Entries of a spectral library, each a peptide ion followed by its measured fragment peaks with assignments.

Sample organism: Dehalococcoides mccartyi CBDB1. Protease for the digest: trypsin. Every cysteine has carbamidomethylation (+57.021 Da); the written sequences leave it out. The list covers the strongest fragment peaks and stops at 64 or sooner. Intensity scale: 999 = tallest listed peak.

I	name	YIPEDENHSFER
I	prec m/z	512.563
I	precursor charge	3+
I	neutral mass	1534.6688
Ion m/z,Abundance,annotation
133.061,126,
136.076,250,imm. Y
143.082,62,
147.889,48,
147.896,79,
147.916,52,
147.922,49,
147.928,44,
175.119,139,y1
185.165,74,
187.144,67,
189.087,75,
199.108,81,PE-CO internal
210.025,89,
213.160,38,
227.103,64,PE internal
249.160,486,a2
252.109,180,NH internal
270.108,44,
277.154,89,b2
287.172,230,
288.118,43,
288.203,332,
319.174,45,
321.666,47,
335.924,46,
342.130,66,PED internal
366.191,42,
368.708,64,
399.178,153,
414.509,43,
414.840,46,
420.515,316,y10+++
427.174,131,
437.717,52,
459.218,65,
468.200,70,
470.335,37,
485.225,62,
494.137,41,
496.195,127,
500.282,186,
503.259,417,
506.236,48,
517.222,99,y8++
538.262,100,y4
547.301,43,
581.743,117,y9++
621.266,90,y10-H2O++
621.762,102,y10-NH3++
630.269,999,y10++
637.341,128,
675.322,70,y5
718.318,103,
727.356,40,
736.410,44,
739.435,53,
771.442,54,
789.363,39,y6
811.466,37,
835.446,149,
918.403,39,y7
1033.434,101,y8
1162.474,44,y9
END
Probability: 99%

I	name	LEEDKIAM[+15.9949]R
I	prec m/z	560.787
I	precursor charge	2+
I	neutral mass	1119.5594
Ion m/z,Abundance,annotation
153.957,44,
173.128,90,
173.457,173,
175.118,56,y1
176.238,38,
200.916,43,
215.139,211,a2
216.022,55,
234.738,52,
243.133,266,b2
256.182,41,
257.717,55,
281.678,44,
281.854,55,
287.921,53,
319.955,51,
329.194,55,y3-CH4SO
331.562,51,
337.234,42,
372.176,61,b3
375.025,50,
375.201,67,y6++
385.763,51,
393.191,152,y3
398.721,64,
406.143,50,
407.723,57,y7-CH4SO++
413.662,49,
419.182,54,
430.719,161,y7-H2O++
439.723,212,y7++
482.682,49,
487.203,86,b4
488.671,48,
495.239,67,y8-H2O++
496.976,51,
499.213,53,
504.247,208,y8++
506.277,190,y4
511.197,48,
521.272,50,
524.474,47,
528.788,999,precursor-CH4SO++
535.553,52,
545.295,138,
564.257,54,
567.592,53,
590.436,51,
603.348,56,
616.870,47,
634.368,116,y5
685.400,86,y6-CH4SO
749.398,128,y6
795.224,60,
814.444,116,y7-CH4SO
878.445,286,y7
893.094,53,
907.056,55,
907.923,49,
937.564,47,
948.523,54,
1006.771,53,
1031.536,48,
1091.060,51,
END
Probability: 99%

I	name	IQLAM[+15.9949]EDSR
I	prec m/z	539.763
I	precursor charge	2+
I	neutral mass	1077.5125
Ion m/z,Abundance,annotation
129.102,114,
131.118,78,
136.076,76,
147.896,37,
147.910,106,
149.045,45,
161.088,47,
173.456,134,
174.055,90,
175.119,52,y1
194.978,38,
199.090,42,
208.097,36,
210.026,40,
214.155,47,a2
223.063,36,
225.123,164,b2-NH3
242.150,593,b2
262.151,226,y2
274.007,37,
281.050,107,
283.049,128,
289.081,47,
299.062,143,
301.059,188,
328.990,36,
347.324,38,
350.617,37,
355.234,90,b3
362.651,41,y6++
374.171,38,
387.170,48,
405.210,50,
416.691,39,
417.034,157,
417.177,46,
426.273,48,b4
441.563,40,
442.711,51,
474.217,148,y8-H2O++
483.220,94,y8++
506.107,69,
506.220,44,y4
507.103,38,
522.247,113,
545.269,62,
609.265,171,
650.260,42,
653.256,118,y5
660.295,147,y6-CH4SO
661.290,44,
708.331,42,
724.294,507,y6
734.160,38,
767.884,38,
772.331,94,
773.382,318,y7-CH4SO
837.378,999,y7
846.455,46,
859.361,51,
893.440,40,
896.235,39,
948.417,47,y8-NH3
965.437,91,y8
END
Probability: 99%

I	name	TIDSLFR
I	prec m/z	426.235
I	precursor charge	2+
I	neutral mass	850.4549
Ion m/z,Abundance,annotation
143.118,20,
162.959,15,
162.965,11,
175.119,69,y1
187.144,893,a2
198.186,25,
201.187,17,
210.025,39,
215.139,53,b2
226.001,19,
234.480,20,
235.620,17,
249.834,17,
252.129,22,
261.823,15,
297.612,17,
298.139,24,IDS-H2O internal
305.162,46,y2-NH3
316.151,24,IDS internal
320.161,20,
323.922,18,
330.167,24,b3
332.641,18,
345.190,17,
393.103,17,
394.941,17,
395.734,17,
396.221,74,
417.233,22,precursor-H2O++
422.601,17,
435.272,19,y3
456.272,17,
480.713,18,
504.692,18,
522.304,239,y4
542.570,18,
565.083,17,
590.351,19,
592.271,19,
593.337,20,
619.322,40,y5-H2O
620.309,21,y5-NH3
626.486,15,
633.435,22,
636.342,17,
637.331,999,y5
688.610,18,
724.765,17,
750.413,40,y6
828.695,17,
END
Probability: 99%

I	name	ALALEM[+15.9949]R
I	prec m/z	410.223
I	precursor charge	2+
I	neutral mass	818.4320
Ion m/z,Abundance,annotation
129.103,43,
130.086,67,
157.134,999,a2
158.093,23,y1-NH3
170.092,23,
175.119,158,y1
180.102,42,
181.061,37,
185.129,349,b2
185.165,31,
193.061,52,
198.088,22,
212.103,21,
239.113,22,
240.098,64,
256.166,106,b3
258.156,102,y2-CH4SO
260.197,42,
262.086,37,
282.644,34,y4++
288.203,74,
300.156,25,
322.155,92,y2
331.221,25,
340.684,32,
349.197,47,
361.690,208,
369.142,22,
370.203,63,
373.282,28,
373.480,27,
373.816,26,
382.149,26,
387.199,120,y3-CH4SO
387.485,29,
387.819,41,
388.153,136,
388.487,57,
388.818,47,
389.150,22,
393.201,45,
393.689,38,
400.267,21,
401.714,254,precursor-NH3++
434.201,24,
435.272,86,
451.197,241,y3
463.182,32,
483.735,75,
488.309,113,
500.283,226,y4-CH4SO
525.254,64,
544.297,32,
546.306,27,
559.346,120,
564.281,270,y4
564.318,78,
571.321,958,y5-CH4SO
635.319,870,y5
657.337,23,
684.407,23,y6-CH4SO
692.376,26,
706.379,27,
748.402,25,y6
END
Probability: 99%